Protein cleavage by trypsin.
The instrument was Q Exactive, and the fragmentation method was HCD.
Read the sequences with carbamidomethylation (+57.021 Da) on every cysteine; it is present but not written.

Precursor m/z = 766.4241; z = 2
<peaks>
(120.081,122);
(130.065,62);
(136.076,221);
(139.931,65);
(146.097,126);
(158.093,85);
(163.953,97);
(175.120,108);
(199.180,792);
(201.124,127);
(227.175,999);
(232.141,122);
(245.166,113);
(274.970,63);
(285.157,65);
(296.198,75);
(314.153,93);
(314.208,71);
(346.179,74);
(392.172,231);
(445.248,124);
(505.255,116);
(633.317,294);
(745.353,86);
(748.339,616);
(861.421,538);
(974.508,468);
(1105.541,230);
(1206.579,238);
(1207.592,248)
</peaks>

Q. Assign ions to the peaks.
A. 158.093: y1-NH3, 175.120: y1, 199.180: a2, 201.124: internal VT, 227.175: b2, 232.141: y2, 296.198: internal LVT-H2O, 314.208: internal LVT, 346.179: internal TML, 392.172: y3, 445.248: internal LVTM, 505.255: y4, 633.317: y5, 748.339: y6, 861.421: y7, 974.508: y8, 1105.541: y9, 1206.579: y10, 1207.592: y10 13C

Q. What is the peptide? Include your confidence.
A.
1) LLVTMLIDQLCGR	0.99